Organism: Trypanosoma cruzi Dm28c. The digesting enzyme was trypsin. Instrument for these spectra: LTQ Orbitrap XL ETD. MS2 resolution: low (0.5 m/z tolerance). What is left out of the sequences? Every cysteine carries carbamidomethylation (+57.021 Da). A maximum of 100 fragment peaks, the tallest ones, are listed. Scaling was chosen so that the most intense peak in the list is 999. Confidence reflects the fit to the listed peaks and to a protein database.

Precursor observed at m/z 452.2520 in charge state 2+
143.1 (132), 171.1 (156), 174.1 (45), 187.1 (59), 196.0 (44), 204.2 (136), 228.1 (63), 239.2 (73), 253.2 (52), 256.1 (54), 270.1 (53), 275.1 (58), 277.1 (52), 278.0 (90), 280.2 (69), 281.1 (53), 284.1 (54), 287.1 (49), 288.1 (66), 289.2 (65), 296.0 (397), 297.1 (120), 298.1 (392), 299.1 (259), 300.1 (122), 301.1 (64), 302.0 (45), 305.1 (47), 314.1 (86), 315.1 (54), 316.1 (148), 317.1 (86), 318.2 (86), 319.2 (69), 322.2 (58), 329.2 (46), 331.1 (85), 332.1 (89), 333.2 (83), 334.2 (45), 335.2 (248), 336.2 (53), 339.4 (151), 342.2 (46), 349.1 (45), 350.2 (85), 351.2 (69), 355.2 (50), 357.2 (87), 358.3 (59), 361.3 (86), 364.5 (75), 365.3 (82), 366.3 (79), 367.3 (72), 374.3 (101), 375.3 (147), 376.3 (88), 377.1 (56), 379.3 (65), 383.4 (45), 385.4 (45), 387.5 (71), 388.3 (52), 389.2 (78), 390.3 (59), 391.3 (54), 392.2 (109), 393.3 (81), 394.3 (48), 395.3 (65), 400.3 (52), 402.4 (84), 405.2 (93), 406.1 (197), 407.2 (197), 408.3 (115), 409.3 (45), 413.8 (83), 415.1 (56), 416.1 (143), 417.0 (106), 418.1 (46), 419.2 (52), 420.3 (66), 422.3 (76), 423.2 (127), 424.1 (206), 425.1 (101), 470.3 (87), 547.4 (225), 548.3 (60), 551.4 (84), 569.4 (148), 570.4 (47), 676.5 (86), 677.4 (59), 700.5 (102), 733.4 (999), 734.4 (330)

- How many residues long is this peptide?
  Number of residues: 9.

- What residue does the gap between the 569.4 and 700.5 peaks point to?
  The spacing of 131.1 matches methionine (M), whose residue mass is 131.0.

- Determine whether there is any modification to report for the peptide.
  No reportable modification.

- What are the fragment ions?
  204.2 y2, 335.2 y3, 547.4 y5, 676.5 y6, 733.4 y7, 171.1 b2, 228.1 b3, 357.2 b4, 470.3 b5, 569.4 b6, 700.5 b7, 187.1 y2-17, 318.2 y3-17, 551.4 b6-18, 143.1 a2, 548.3 y5 M+1, 570.4 b6 M+1, 734.4 y7 M+1

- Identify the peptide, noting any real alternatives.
  GLGELVMGK
Match probability: 0.99
Other candidates: -

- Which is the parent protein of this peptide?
  Large ribosomal subunit protein uL10 (P26796), residues 47 to 55; number of other genes with the same peptide: 4.

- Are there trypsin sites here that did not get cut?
  Missed cleavages: none.

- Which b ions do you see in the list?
  b2, b3, b4, b5, b6 and b7.

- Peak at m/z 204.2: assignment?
  The peak at m/z 204.2 is y2: the last 2 residues (GK), charge 1+.